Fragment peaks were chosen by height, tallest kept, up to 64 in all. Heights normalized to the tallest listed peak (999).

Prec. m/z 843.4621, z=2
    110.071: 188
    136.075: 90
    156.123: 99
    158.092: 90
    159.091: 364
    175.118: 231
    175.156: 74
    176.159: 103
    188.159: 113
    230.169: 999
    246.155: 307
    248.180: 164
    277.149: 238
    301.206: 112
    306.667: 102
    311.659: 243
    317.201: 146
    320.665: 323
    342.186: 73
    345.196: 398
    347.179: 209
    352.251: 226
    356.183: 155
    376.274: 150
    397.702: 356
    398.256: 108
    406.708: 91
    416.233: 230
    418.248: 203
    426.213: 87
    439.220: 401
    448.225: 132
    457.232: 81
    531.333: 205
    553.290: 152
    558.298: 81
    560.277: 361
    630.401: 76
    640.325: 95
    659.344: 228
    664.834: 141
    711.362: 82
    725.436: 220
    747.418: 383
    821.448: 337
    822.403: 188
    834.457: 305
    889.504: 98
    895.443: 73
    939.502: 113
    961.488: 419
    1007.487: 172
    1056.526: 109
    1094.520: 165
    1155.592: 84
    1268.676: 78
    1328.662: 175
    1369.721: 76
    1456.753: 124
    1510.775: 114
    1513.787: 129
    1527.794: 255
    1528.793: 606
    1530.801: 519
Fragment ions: 376.274 [y1], 725.436 [y4], 1056.526 [y7], 1155.592 [y8], 1268.676 [y9], 1369.721 [y10], 317.201 [b1], 418.248 [b2], 531.333 [b3], 630.401 [b4], 961.488 [b7], 834.457 [parent-H2O 2+], 110.071 [H immonium], 230.169 [intact tag]
Proposed peptide: [+229.1629]-STLVGHDTFTK[+229.1629] + a sodium ion in place of a proton (+21.982 Da) (site open) [0.90]
Source protein: Streptavidin (P22629); Species: Streptomyces avidinii

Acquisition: In terms of species, the sample is from Mus musculus. Sample conditions: material: CD4+ T cell blasts; extract: streptavidin affinity purification; mixed: p110δ-AviTag vs control pull-down, unstimulated vs TCR-stimulated. The enzyme used for digestion was trypsin. The fragmentation method was HCD, and the measurements were made on Q Exactive Plus.